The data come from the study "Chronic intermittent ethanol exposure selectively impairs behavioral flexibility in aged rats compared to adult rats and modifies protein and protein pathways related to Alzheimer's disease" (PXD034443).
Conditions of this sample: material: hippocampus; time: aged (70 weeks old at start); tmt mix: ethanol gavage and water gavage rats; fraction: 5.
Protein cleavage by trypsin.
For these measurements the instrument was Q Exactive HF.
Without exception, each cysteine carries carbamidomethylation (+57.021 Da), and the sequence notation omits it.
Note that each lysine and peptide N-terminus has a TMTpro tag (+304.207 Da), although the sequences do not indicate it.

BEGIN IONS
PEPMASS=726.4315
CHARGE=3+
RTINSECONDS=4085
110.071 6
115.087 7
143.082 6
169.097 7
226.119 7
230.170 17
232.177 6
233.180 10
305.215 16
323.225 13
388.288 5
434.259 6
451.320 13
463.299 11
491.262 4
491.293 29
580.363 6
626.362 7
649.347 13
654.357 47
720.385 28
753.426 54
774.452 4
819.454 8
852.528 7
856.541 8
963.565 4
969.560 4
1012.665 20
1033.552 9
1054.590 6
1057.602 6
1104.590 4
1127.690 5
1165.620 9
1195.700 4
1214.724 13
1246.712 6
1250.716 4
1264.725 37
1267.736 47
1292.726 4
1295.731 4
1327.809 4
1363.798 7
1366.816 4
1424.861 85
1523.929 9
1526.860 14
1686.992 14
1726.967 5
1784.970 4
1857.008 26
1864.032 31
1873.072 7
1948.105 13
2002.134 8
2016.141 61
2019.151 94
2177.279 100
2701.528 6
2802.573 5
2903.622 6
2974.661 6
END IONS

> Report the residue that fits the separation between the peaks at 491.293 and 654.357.
Gap: 163.064 | Match: tyrosine (Y) | Residue mass: 163.063

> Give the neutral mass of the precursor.
M = (m/z − 1.00728) × 3 = 2176.273 Da.

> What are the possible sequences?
{"WYVPLSDKEK": "99%"}

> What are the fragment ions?
305.215 = whole tag; 451.320 = y1; 463.299 = a1; 491.293 = b1; 580.363 = y2; 626.362 = a2; 654.357 = b2; 753.426 = b3; 963.565 = b5; 1012.665 = y3; 1127.690 = y4; 1165.620 = b7; 1214.724 = y5; 1327.809 = y6; 1424.861 = y7; 1523.929 = y8; 1686.992 = y9; 1726.967 = b9; 2177.279 = p

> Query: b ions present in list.
b1, b2, b3, b5, b7 and b9.

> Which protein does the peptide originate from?
AP complex subunit sigma (Ap1s2, A0A8I5ZVG9), residues 18 to 27.

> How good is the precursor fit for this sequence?
That is an error of +0.6 ppm, since the calculated m/z is 726.4311.